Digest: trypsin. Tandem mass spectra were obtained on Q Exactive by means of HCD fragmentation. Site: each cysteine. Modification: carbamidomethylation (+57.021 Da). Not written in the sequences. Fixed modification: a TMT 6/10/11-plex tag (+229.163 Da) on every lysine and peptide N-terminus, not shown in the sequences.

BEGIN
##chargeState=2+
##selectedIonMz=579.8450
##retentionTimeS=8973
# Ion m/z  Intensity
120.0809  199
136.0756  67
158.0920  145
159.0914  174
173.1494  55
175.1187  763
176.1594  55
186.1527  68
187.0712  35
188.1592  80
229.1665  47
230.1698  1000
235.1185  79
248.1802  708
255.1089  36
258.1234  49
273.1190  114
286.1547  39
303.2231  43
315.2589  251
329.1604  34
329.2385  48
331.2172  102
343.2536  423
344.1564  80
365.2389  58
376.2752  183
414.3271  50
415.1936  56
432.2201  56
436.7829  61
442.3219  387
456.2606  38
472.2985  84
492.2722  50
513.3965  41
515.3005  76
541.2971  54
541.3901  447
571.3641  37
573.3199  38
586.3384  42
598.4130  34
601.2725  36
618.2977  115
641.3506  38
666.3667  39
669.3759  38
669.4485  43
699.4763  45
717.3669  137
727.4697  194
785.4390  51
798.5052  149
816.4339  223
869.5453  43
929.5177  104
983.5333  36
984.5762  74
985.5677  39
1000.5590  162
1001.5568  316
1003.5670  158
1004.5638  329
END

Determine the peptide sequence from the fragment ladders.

The precursor at m/z 579.8450 with charge 2+ has a neutral mass of 1157.675 Da.

The y ladder begins at 19.018 (water plus a proton) and is read from the C-terminus:
y1 175.1187: +156.1009 = R
y? 432.2201: +257.1014 = maybe A + W, or C(+57.02) + P, or E + Q; order not shown
y? 618.2977: +186.0776 = W
y? 717.3669: +99.0692 = V
y? 816.4339: +99.0670 = V
From the final y ion to the whole peptide (MH+): 342.25 = L/I with the terminal +229.16

b series, reading in from the N-terminus, initial value a proton (1.007):
b1 343.2536: +342.2463 = L/I with the terminal +229.16
b2 442.3219: +99.0683 = V
b3 541.3901: +99.0682 = V
b4 727.4697: +186.0796 = W
b5 798.5052: +71.0355 = A
b6 869.5453: +71.0401 = A
b7 984.5762: +115.0309 = D
Last b ion to MH+ minus water: 156.10 = R

The sequence assigned to this spectrum is LVVWAADR, and its computed mass is 1157.676 Da. The steps do not tell L from I, so the letters chosen there are not shown by the ladders.

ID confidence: confident, 99%
Matched peaks: 175.1187 is y1 | 432.2201 is y4 | 618.2977 is y5 | 717.3669 is y6 | 816.4339 is y7 | 343.2536 is b1 | 442.3219 is b2 | 541.3901 is b3 | 727.4697 is b4 | 798.5052 is b5 | 869.5453 is b6 | 984.5762 is b7 | 158.0920 is y1-17 | 273.1190 is y2-17 | 344.1564 is y3-17 | 415.1936 is y4-17 | 601.2725 is y5-17 | 315.2589 is a1 | 414.3271 is a2 | 513.3965 is a3 | 699.4763 is a4 | 187.0712 is internal AD | 258.1234 is internal WA | 286.1547 is internal VW | 329.1604 is internal WAA | 456.2606 is internal VVWA | 159.0914 is imm W | 230.1698 is tag ion